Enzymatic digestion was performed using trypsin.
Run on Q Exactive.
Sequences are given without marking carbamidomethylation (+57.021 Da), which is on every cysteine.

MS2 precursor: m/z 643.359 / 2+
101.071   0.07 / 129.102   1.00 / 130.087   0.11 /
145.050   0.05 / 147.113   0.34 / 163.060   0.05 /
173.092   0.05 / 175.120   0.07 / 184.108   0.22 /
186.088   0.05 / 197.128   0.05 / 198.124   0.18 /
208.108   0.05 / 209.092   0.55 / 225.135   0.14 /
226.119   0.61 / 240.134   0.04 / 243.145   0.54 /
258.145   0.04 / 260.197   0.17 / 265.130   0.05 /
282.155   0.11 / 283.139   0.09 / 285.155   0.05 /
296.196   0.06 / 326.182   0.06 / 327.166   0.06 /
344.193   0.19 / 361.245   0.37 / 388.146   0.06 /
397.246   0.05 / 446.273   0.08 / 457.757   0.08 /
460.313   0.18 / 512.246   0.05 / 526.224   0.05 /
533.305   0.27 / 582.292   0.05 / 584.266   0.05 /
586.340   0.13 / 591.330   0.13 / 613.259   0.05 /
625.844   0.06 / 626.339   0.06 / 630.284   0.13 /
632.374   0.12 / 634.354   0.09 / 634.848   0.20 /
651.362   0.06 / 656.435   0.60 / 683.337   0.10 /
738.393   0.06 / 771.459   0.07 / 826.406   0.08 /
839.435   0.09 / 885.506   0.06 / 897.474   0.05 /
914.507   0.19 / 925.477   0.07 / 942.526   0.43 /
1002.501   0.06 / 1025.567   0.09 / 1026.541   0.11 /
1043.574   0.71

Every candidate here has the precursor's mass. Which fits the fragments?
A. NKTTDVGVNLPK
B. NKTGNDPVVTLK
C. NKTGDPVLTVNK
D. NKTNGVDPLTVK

Best fit: B
A count of matched b and y ions gives 6 for A, 15 for B, 8 for C and 9 for D.

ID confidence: 0.99
Identified fragments: {"y1 +K": 147.11, "y2 +L": 260.20, "y3 +T": 361.25, "y4 +V": 460.31, "y6 +PV": 656.44, "y7 +D": 771.46, "y8 +N": 885.51, "y9 +G": 942.53, "y10 +T": 1043.57, "y11++ +K": 586.34, "b2 +NK": 243.15, "b3 +T": 344.19, "b6 +GND": 630.28, "b8 +PV": 826.41, "b9 +V": 925.48, "y1-H2O": 129.10, "y1-NH3": 130.09, "y10-H2O": 1025.57, "b2-H2O": 225.14, "b2-NH3": 226.12, "b3-H2O": 326.18, "b3-NH3": 327.17, "b6-NH3": 613.26, "a9": 897.47, "prec-H2O++": 634.35, "prec-NH3++": 634.85, "PV internal": 197.13, "PVV internal": 296.20, "TGND internal": 388.15, "PVVT internal": 397.25}